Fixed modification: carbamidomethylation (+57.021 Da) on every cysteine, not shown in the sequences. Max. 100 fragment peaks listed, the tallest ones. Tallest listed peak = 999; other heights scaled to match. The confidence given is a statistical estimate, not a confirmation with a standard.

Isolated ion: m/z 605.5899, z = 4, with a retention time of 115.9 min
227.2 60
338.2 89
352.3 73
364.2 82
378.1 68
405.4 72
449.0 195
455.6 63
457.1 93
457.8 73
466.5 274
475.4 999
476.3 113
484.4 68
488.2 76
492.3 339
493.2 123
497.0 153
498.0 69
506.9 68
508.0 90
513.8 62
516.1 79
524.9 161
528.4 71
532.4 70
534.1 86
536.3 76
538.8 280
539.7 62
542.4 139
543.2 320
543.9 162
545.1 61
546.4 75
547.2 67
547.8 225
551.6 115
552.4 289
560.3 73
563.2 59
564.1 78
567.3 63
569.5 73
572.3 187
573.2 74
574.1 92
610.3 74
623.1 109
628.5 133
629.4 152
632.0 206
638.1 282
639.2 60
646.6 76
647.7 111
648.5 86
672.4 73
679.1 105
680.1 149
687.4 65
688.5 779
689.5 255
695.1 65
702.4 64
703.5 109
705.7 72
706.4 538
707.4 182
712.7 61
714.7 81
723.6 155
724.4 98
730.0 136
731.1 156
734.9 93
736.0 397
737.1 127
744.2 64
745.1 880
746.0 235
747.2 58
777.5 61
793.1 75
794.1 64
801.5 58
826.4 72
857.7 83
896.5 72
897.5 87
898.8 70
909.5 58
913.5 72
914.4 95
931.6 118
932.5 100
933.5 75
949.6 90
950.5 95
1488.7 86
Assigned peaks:
405.4	y3 +HLK(+8)
492.3	y4 +S
706.4	y6 +TL
931.6	y8 +PQ
466.5	y8(2+)
647.7	y11(2+) +HLI
352.3	b3 +TLH
227.2	b4(2+) +T
826.4	b8
506.9	b9(2+) +W
632.0	b11(2+) +LH
688.5	b12(2+) +L
1488.7	b13 +I
745.1	b13(2+)
497.0	b13(3+)
857.7	b15(2+) +PQ
572.3	b15(3+)
913.5	y8-H2O
914.4	y8-NH3
536.3	b5-H2O
623.1	b11-H2O(2+) or y16(3+)
736.0	y19(3+) or b13-H2O(2+)
493.2	y4 iso1
707.4	y6 iso1
Peptide call: TLHTTASNWLHLIPQTLSHLK(+8) (confidence 99%)
Molecular formula: C104[13C]6H175N29[15N]2O30
Error: +1.7 ppm
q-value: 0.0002
Source protein: Cytoplasmic dynein 1 heavy chain 1 (DYNC1H1, Q14204)
Position in protein: 4379-4399
Taxon: Homo sapiens
Observed mass: 2418.330 Da
Order taken from the database: T1-H3, T5-N8, P14-Q15, T16-L17, H19-K21

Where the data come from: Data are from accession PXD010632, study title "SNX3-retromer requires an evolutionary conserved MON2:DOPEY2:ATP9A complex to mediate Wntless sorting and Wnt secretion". Species: Homo sapiens. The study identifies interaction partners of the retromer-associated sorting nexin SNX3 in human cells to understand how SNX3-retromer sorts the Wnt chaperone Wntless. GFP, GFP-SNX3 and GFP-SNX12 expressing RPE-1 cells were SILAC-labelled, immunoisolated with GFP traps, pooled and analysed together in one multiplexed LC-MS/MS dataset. SILAC-labelled (light/medium/heavy) RPE-1 cells lysed in NP40 buffer; GFP nanotrap immunoisolation; pooled beads eluted in LDS buffer; SDS-PAGE separation; LC-MS/MS on LTQ Orbitrap Velos. Proteins were digested with trypsin. The fragmentation method was CID, and the measurements were made on LTQ Orbitrap Velos. Fragment tolerance: 0.5 m/z.